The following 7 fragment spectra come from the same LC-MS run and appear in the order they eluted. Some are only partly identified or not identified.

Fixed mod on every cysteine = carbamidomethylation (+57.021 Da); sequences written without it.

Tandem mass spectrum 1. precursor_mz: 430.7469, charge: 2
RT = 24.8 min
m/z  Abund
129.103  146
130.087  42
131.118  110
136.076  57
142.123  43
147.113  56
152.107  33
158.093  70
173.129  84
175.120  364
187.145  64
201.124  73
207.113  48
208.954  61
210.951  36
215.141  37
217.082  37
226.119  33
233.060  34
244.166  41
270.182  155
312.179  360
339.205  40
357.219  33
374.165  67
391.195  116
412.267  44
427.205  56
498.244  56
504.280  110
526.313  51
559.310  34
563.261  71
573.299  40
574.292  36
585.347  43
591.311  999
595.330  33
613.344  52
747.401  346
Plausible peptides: none found

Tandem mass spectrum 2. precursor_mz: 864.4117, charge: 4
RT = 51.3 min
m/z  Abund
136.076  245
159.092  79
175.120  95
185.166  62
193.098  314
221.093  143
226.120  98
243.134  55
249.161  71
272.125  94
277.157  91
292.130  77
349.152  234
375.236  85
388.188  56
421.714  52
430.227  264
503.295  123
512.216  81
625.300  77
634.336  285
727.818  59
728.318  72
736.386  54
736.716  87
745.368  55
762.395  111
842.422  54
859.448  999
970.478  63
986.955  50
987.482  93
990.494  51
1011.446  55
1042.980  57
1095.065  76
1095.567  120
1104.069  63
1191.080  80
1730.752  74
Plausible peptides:
- GYQYLLEPGDFRHWN(deam)EWGAFQPQMQSLR, probability 25%
- GYQYLLEPGDFRHWNEWGAFQ(deam)PQMQSLR, probability 10%
- another sequence or form, probability 65%
Localization is not certain.
Interpreted peaks (first sequence): 859.448 [y7]; 193.098 [a2]; 634.336 [y5]; 430.227 [y7(2+)]; 136.076 [Y immonium]; 349.152 [b3]; 221.093 [b2]; 503.295 [y4]; 762.395 [y6]; 226.120 [int(QP)]; 175.120 [y1]; 277.157 [int(YL)]; 375.236 [y3]; 512.216 [b4]; 159.092 [W immonium]; 292.130 [int(YQ)]; 625.300 [b5]; 249.161 [int(YL-CO)]; 970.478 [y8-NH3]; 745.368 [y6-NH3]; 243.134 [int(LE)]; 842.422 [y7-NH3]; 421.714 [y7-NH3(2+)]

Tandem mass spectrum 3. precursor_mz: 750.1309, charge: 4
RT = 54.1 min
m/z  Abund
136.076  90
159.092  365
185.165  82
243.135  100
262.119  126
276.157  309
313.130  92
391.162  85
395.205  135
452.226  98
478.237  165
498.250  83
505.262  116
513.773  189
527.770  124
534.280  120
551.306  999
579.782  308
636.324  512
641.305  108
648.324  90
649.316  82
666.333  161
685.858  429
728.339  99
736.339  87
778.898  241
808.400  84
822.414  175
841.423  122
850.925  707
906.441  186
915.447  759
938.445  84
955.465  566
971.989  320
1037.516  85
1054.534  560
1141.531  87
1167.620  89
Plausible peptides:
- FNEIHSLNVLEGSWVLYELSN(deam)YRGR picked at isotope +1, probability 90%
Calculated monoisotopic mass: 2995.4828 Da
Intensity explained: 92%
Residues the ladder does not order: F1-N2, I4-H5, E18-S20, Y22-R25
Interpreted peaks: 551.306 [y4]; 915.447 [y15(2+)]; 850.925 [y14(2+)]; 955.465 [b8]; 1054.534 [b9]; 636.324 [y10(2+)]; 685.858 [y11(2+)]; 159.092 [W immonium]; 971.989 [y16(2+)]; 276.157 [y4(2+)]; 579.782 [y9(2+)]; 778.898 [y12(2+)]; 906.441 [y15-H2O(2+)]; 822.414 [y13(2+)]; 478.237 [b8(2+)]; 666.333 [y5]; 262.119 [b2]; 527.770 [b9(2+)]; 841.423 [b7]; 534.280 [y4-NH3]; 641.305 [b5]; 243.135 [int(EI)]; 728.339 [b6]; 452.226 [int(HSLN)]; 136.076 [Y immonium]; 648.324 [y16(3+)]; 1167.620 [b10]; 736.339 [y6-NH3]; 1141.531 [y9-NH3]; 1037.516 [b9-NH3]; 391.162 [b3]; 938.445 [b8-NH3]; 498.250 [y8(2+)]

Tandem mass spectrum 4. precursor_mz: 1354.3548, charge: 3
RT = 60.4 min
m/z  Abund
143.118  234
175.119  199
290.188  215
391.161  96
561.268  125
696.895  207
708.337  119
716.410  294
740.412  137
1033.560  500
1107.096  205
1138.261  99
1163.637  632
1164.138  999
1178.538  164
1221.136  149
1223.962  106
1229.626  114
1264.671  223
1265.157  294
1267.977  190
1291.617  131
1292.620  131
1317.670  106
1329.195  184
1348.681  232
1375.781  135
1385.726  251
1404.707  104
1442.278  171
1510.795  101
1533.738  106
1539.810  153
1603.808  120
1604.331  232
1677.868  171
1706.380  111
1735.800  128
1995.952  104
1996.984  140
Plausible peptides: not identified

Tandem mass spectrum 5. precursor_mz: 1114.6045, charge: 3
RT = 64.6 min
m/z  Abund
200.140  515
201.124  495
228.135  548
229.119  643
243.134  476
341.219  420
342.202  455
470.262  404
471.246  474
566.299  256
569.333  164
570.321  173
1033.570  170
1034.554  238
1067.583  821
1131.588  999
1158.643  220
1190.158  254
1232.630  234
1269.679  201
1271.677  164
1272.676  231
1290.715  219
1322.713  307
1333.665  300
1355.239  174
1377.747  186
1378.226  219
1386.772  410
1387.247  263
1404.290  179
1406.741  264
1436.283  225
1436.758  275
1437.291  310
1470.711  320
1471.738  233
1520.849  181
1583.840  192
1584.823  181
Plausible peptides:
- NLLEVQ(deam)TYISILQQIIHTTPPASIVTSGM(ox)R picked at isotope +1, probability 85%
- another sequence or form, probability 15%
Calculated monoisotopic mass: 3339.7748 Da
Intensity explained: 74%
Residues the ladder does not order: N1-L2, Q6-T7, I9-I11, L12-I15, P20-R30
Interpreted peaks: 1131.588 [y11]; 1067.583 [y11-CH4SO]; 229.119 [int(EV)]; 228.135 [b2]; 200.140 [a2]; 201.124 [int(IS)]; 243.134 [int(LE)]; 471.246 [int(LEVQ(deam))]; 342.202 [int(LEV)]; 341.219 [b3]; 470.262 [b4]; 1470.711 [y14]; 1333.665 [y13]; 1406.741 [y14-CH4SO]; 566.299 [y11(2+)]; 1190.158 [y22(2+)]; 1232.630 [y12]; 1272.676 [b23-H2O(2+)]; 1436.283 [y26(2+)]; 1378.226 [y25-NH3(2+)]; 1269.679 [y13-CH4SO]; 1583.840 [y15]; 1377.747 [y25-H2O(2+)]; 1033.570 [y19(2+)]; 1271.677 [y23(2+)]; 569.333 [b5]

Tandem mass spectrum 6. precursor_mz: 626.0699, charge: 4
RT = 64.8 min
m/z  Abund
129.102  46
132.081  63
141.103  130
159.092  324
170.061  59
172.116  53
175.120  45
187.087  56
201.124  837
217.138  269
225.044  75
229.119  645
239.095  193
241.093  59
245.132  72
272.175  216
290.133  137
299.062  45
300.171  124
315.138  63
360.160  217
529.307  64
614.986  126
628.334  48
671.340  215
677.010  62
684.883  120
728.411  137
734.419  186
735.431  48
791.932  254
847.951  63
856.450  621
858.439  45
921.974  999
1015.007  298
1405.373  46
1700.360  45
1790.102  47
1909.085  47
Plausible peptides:
- DLMLWMEDVIRQ(deam)IEAQEKPR, probability 60%
- DLMLWMEDVIRQIEAQ(deam)EKPR, probability 20%
- another sequence or form, probability 20%
Localization is not certain.
Interpreted peaks (first sequence): 921.974 [y15(2+)]; 201.124 [a2]; 229.119 [b2]; 856.450 [y14(2+)]; 159.092 [W immonium]; 1015.007 [y16(2+)]; 217.138 [int(LM-CO)]; 791.932 [y13(2+)]; 360.160 [b3]; 272.175 [y2]; 734.419 [y12(2+)]; 728.411 [y6]; 614.986 [y15(3+)]; 300.171 [int(LW)]; 684.883 [y11(2+)]; 245.132 [int(LM)]; 529.307 [y4]; 847.951 [y14-NH3(2+)]; 677.010 [y16(3+)]; 628.334 [y10(2+)]; 175.120 [y1]

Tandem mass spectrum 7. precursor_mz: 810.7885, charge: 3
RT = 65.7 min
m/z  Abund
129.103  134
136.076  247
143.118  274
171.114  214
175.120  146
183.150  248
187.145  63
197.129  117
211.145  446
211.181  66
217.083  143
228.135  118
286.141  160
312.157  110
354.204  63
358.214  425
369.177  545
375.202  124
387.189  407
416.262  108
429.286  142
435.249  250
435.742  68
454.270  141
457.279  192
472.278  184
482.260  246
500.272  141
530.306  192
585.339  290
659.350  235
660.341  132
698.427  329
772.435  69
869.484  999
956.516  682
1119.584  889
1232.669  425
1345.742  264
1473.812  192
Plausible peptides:
- GLN(deam)TIPLFVQLLYSPIENIQR picked at isotope +1, probability 90%
Calculated monoisotopic mass: 2428.3366 Da
Intensity explained: 88%
Residues the ladder does not order: G1-L2, P6-Q10, I19-Q20
Interpreted peaks: 869.484 [y7]; 1119.584 [y9]; 956.516 [y8]; 369.177 [b4-H2O]; 211.145 [int(IP)]; 1232.669 [y10]; 358.214 [int(PLF)]; 387.189 [b4]; 698.427 [int(PLFVQL)]; 585.339 [int(PLFVQ)]; 143.118 [a2]; 1345.742 [y11]; 435.249 [y7(2+)]; 183.150 [int(IP-CO)]; 136.076 [Y immonium]; 482.260 [b5-H2O]; 659.350 [y5]; 171.114 [b2]; 457.279 [int(PLFV)]; 530.306 [y4]; 472.278 [a5]; 286.141 [b3]; 175.120 [y1]; 217.083 [int(N(deam)T)]; 500.272 [b5]; 375.202 [int(FVQ)]; 228.135 [int(VQ)]; 416.262 [y3]; 772.435 [y6]

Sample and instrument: Species: Homo sapiens. Conditions of this sample: material: lens fiber cells; extract: urea-insoluble fraction; lens region: outer nucleus. Proteolysis: trypsin. Tandem mass spectra were obtained on Q Exactive by means of HCD fragmentation.